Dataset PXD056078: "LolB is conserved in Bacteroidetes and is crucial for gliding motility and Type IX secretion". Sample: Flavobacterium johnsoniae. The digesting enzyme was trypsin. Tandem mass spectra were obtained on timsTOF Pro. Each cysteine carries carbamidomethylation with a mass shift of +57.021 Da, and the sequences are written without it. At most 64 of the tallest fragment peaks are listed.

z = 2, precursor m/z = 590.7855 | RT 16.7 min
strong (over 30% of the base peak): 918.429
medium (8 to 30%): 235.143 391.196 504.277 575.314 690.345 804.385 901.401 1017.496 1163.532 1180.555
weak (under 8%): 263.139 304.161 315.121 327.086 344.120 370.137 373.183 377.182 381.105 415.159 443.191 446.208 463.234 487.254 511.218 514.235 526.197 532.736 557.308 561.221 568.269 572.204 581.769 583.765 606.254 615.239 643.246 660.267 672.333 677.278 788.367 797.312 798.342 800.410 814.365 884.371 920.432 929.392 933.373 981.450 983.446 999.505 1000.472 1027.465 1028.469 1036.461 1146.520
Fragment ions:
| m/z | ion |
|---|---|
| 304.161 | y2 |
| 391.196 | y3 |
| 504.277 | y4 |
| 575.314 | y5 |
| 690.345 | y6 |
| 804.385 | y7 |
| 918.429 | y8 |
| 1017.496 | y9 |
| 263.139 | b2 |
| 377.182 | b3 |
| 606.254 | b5 |
| 373.183 | y3-H2O |
| 487.254 | y4-NH3 |
| 557.308 | y5-H2O |
| 672.333 | y6-H2O |
| 901.401 | y8-NH3 |
| 1000.472 | y9-NH3 |
| 660.267 | b6-NH3 |
| 235.143 | a2 |
| 1180.555 | parent |
| 344.120 | internal-NND |
| 415.159 | internal-NNDA |
| 443.191 | internal-VNND |
Best candidate: YVNNDALSER
How sure: near certain
Molecular formula: C49H77N15O19 | Calculated monoisotopic mass: 1179.5520 Da | Error: +3.8 ppm | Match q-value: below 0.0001 | Order not shown by the fragments: E9-R10